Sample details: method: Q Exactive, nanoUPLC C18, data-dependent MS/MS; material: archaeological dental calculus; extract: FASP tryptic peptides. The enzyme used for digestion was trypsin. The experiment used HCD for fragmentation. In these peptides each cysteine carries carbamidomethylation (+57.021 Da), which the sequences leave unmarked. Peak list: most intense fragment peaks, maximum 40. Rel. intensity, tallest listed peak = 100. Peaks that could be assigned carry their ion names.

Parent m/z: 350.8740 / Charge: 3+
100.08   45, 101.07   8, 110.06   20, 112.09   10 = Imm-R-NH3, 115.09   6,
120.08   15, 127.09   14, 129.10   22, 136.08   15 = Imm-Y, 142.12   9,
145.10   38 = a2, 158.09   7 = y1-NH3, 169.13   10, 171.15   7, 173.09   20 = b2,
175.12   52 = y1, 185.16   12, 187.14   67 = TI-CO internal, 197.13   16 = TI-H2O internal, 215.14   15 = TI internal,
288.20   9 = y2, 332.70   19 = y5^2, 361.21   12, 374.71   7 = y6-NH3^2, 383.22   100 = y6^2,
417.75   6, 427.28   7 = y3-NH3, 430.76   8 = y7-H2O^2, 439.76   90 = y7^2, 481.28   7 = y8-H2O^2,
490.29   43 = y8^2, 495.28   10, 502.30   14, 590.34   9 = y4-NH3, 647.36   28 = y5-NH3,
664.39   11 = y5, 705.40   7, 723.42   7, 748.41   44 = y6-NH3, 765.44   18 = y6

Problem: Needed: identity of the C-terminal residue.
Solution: R = arginine.

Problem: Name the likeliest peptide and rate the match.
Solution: {"ATITGYRIR": "very strong, 99%"}

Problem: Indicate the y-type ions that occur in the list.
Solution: y1, y2, y5, y6, y7 and y8.

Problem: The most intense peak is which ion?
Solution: At m/z 383.22 the ion is y6^2, which denotes the last 6 residues (TGYRIR), charge 2+.